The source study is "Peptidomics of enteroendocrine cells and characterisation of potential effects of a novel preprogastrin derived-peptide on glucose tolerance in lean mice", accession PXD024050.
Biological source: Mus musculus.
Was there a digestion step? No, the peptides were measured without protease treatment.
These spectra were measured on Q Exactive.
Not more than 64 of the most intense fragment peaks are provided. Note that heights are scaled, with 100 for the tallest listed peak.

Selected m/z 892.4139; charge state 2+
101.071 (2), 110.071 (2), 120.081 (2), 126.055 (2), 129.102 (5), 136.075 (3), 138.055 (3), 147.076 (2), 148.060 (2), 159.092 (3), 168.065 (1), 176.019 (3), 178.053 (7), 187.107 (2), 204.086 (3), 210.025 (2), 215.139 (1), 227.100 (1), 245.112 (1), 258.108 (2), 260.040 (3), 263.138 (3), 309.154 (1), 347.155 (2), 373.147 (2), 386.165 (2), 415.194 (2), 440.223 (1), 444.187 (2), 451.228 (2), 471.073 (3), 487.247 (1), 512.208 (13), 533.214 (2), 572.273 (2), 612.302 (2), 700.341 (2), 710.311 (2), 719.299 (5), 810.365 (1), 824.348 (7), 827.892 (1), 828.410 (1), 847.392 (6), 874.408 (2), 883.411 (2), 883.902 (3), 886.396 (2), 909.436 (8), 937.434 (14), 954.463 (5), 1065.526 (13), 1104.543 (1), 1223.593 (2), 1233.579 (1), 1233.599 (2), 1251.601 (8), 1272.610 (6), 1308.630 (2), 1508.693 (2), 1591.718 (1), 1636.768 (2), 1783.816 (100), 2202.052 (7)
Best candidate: [Gln->pyro-Glu]-QERDPTNIKWGEAGAE (near certain)
PTMs: cyclisation to pyroglutamate on the N-terminus | Intensity explained: 72% | Cleavages seen: 10 of 15 | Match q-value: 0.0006 | Observed mass: 1782.813 Da
Peak annotations:
101.071 2 imm. Q
110.071 2 none
120.081 2 none
126.055 2 none
129.102 5 none
136.075 3 none
138.055 3 none
147.076 2 none
148.060 2 y1
159.092 3 imm. W
168.065 1 none
176.019 3 none
178.053 7 none
187.107 2 none
204.086 3 none
210.025 2 none
215.139 1 none
227.100 1 none
245.112 1 none
258.108 2 y3-H2O
260.040 3 none
263.138 3 none
309.154 1 none
347.155 2 y4
373.147 2 WGE internal
386.165 2 none
415.194 2 y8-H2O^2
440.223 1 none
444.187 2 WGEA internal
451.228 2 none
471.073 3 none
487.247 1 none
512.208 13 b4
533.214 2 y6
572.273 2 none
612.302 2 none
700.341 2 none
710.311 2 b6
719.299 5 y7
810.365 1 b15-NH3^2
824.348 7 b7
827.892 1 y15-H2O^2
828.410 1 none
847.392 6 y8
874.408 2 none
883.411 2 precursor-H2O^2
883.902 3 precursor-NH3^2
886.396 2 none
909.436 8 a8
937.434 14 b8
954.463 5 none
1065.526 13 b9
1104.543 1 none
1223.593 2 none
1233.579 1 none
1233.599 2 b10-H2O
1251.601 8 b10
1272.610 6 y12
1308.630 2 b11
1508.693 2 b13
1591.718 1 none
1636.768 2 b15
1783.816 100 precursor
2202.052 7 none